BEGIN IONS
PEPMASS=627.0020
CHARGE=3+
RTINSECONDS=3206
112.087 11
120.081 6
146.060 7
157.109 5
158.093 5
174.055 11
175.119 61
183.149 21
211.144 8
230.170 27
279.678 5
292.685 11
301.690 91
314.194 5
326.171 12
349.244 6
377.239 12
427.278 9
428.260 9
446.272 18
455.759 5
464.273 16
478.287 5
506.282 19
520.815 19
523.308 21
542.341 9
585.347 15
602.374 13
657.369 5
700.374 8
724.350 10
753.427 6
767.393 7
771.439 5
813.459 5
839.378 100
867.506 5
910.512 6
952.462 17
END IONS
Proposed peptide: [TMT6plex]-FEW[Dioxidation]DLPLDGTLRR
Confidence: 90%
Modified residues: a TMT 6/10/11-plex tag on the N-terminus and dioxidation on W3 | Elemental formula: C82[13C]4H132N21[15N]O25 | Calculated monoisotopic mass: 1877.9839 Da | Mass error: +0.2 ppm | Bonds covered: 7 of 12 | Protein match: Extended synaptotagmin-1 (Esyt1, Q3U7R1) | Protein positions: 1029-1041 | Taxon: Mus musculus | Neutral mass: 1877.984 Da | Stretches of unproven order: P6-D8, G9-R12
Annotated peaks: R-NH3 immonium at 112.09, F immonium at 120.08, y1-H2O at 157.11, y1-NH3 at 158.09, y1 at 175.12, int. LP-CO at 183.15, int. LP at 211.14, cleaved tag at 230.17, y5-H2O++ at 292.69, y5++ at 301.69, y2-NH3 at 314.19, int. DLP at 326.17, a1 at 349.24, b1 at 377.24, y3-NH3 at 427.28, int. GTLR at 428.26, y8-NH3++ at 455.76, y8++ at 464.27, a2 at 478.29, b2 at 506.28, y9++ at 520.82, y5-NH3 at 585.35, y5 at 602.37, y6-NH3 at 700.37, b3 at 724.35, y7-NH3 at 813.46, b4 at 839.38, y8-NH3 at 910.51, b5 at 952.46

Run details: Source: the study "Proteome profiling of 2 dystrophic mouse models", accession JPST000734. The sample derives from Mus musculus. The sample: strain: C57BL/6 background; material: tibialis anterior muscle; health: mixed: healthy and Duchenne muscular dystrophy models; time: 16 weeks of age; multiplexed genotypes: wild type, mdx, mdx52 (3 mice each); fraction: IEF fraction 48. The protease used was trypsin. Mass spectrometer Q Exactive, fragmentation HCD.